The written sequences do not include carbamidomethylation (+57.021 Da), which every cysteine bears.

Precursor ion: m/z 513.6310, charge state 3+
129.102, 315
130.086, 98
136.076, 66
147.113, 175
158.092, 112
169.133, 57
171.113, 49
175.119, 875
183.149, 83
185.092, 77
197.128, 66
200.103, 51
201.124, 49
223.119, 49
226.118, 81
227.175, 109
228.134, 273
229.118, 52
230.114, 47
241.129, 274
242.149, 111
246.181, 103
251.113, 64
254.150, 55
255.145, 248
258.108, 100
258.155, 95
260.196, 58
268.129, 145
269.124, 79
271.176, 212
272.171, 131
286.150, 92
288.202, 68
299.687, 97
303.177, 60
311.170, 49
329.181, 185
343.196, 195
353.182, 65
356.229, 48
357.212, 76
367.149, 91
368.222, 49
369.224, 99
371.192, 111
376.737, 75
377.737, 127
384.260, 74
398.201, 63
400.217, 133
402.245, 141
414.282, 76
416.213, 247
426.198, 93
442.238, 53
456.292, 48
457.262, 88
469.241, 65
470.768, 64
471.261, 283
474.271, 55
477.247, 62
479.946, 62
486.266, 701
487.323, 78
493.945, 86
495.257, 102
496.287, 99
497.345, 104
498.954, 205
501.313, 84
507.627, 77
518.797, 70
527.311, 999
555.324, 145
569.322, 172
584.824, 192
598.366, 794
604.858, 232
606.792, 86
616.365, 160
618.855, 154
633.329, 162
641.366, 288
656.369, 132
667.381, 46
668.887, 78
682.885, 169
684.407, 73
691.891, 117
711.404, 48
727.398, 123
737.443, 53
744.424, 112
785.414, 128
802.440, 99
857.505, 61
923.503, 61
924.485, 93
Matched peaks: 175.119: y1, 303.177: y2, 402.245: y3, 501.313: y4, 598.366: y5, 299.687: y5^2, 377.737: y6^2, 470.768: y8^2, 527.311: y9^2, 584.824: y10^2, 641.366: y11^2, 479.946: y12^3, 258.155: b2, 486.266: b4, 656.369: b6, 785.414: b7, 471.261: b8^2, 569.322: b10^2, 618.855: b11^2, 682.885: b12^2, 158.092: y1-NH3, 286.150: y2-NH3, 737.443: y6-NH3, 369.224: y6-NH3^2, 518.797: y9-NH3^2, 241.129: b2-NH3, 469.241: b4-NH3, 923.503: b8-H2O, 924.485: b8-NH3, 507.627: p-H2O^3, 169.133: int(PV-CO), 171.113: int(LG), 197.128: int(PV), 201.124: int(ID-CO), 228.134: int(VQ), 229.118: int(ID)
Shortlist: {"TRIDLGERPVVQR": "firm"}
Mass error: +1.5 ppm; Matched intensity: 52%; Protein's organism: Homo sapiens; Neutral mass: 1537.871 Da

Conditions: Sampled organism(s): Homo sapiens. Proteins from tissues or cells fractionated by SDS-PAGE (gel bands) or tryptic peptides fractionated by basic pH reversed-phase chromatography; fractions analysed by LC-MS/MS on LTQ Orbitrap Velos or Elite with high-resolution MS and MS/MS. Sample conditions: clinical group: histologically normal; time: fetal; material: liver; extract: basic reversed-phase peptide fractionation; method: basic reversed-phase fractionation, LTQ Orbitrap Elite; fraction: 23. Fragmentation was done with HCD.